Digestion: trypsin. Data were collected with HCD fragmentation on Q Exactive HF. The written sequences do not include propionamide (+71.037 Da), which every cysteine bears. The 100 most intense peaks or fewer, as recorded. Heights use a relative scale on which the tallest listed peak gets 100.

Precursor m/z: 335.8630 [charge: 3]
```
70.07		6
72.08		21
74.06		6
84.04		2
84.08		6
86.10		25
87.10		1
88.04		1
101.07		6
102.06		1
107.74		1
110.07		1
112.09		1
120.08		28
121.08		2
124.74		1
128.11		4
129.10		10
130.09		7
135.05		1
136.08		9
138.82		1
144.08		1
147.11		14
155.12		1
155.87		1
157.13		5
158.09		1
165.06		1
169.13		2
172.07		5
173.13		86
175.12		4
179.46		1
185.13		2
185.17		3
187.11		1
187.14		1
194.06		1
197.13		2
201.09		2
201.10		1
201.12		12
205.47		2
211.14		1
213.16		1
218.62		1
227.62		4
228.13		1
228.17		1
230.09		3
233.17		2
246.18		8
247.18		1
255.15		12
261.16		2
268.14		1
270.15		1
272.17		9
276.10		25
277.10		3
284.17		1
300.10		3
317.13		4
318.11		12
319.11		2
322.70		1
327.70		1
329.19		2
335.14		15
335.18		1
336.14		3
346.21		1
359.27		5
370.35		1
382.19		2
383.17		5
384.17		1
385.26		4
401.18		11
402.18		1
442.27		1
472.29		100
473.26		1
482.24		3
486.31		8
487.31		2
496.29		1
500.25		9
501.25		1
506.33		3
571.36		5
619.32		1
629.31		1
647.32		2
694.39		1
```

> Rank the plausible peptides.
1. ERDVFLVK | 99%

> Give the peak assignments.
72.08: immonium V, 74.06: y1++, 84.04: immonium E-H2O, 84.08: immonium K-NH3, 86.10: immonium L/I, 87.10: immonium L/I isotope, 88.04: immonium D, 102.06: a1, 112.09: immonium R-NH3, 120.08: immonium F, 121.08: immonium F isotope, 129.10: y1-H2O, 130.09: y1-NH3, 147.11: y1, 201.09: b3++, 228.17: y2-H2O, 246.18: y2, 247.18: y2 isotope, 268.14: b2-H2O, 359.27: y3, 383.17: b3-H2O, 384.17: b3-H2O isotope, 401.18: b3, 402.18: b3 isotope, 482.24: b4-H2O, 500.25: b4, 501.25: b4 isotope, 506.33: y4, 629.31: b5-H2O, 647.32: b5